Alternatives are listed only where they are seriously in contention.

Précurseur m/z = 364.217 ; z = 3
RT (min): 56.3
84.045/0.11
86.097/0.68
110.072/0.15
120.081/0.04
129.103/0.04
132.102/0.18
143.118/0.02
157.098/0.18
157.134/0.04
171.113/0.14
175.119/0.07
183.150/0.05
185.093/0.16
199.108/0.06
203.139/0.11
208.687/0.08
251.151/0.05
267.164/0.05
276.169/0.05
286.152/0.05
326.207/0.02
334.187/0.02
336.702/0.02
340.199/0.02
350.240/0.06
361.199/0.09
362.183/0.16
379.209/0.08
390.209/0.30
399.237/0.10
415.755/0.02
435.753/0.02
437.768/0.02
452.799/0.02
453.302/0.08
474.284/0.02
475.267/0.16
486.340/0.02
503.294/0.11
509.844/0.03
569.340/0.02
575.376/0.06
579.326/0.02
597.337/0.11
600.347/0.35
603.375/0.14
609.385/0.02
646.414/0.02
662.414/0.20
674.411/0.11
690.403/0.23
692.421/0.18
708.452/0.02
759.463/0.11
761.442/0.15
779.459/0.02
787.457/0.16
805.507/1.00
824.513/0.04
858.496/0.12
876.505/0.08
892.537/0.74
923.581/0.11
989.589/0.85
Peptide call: TPSPVRLHAL (confidence 0.99)
Molecular formula: C49H83N15O13; Bonds covered: 8 of 9; Measured neutral mass: 1089.629 Da
Ion assignments:
- 86.097: imm L/I
- 110.072: imm H
- 132.102: y(1)
- 157.098: int. PS-CO
- 171.113: a(2)
- 185.093: int. PS
- 199.108: b(2)
- 203.139: y(2)
- 251.151: int. LH
- 340.199: y(3)
- 435.753: b(8)-H2O++
- 437.768: y(8)-H2O++
- 603.375: int. PVRLH
- 609.385: y(5)
- 674.411: int. PVRLHA
- 708.452: y(6)
- 805.507: y(7)
- 892.537: y(8)
- 989.589: y(9)
Probably co-isolated: QLHLPLSQR/3 at m/z 364.55, with y(1) 175.119, b(3) 379.209, y(3) 390.209, y(4) 503.294, y(5) 600.347

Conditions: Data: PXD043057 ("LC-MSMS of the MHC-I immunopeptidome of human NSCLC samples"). The specimen is from Homo sapiens. Sample details: material: lung tumor tissue; clinical group: non-small cell lung carcinoma; extract: MHC class I immunoprecipitation (W6/32), eluted peptides. Measurement was carried out with no protease digestion. Note that the instrument was orbitrap.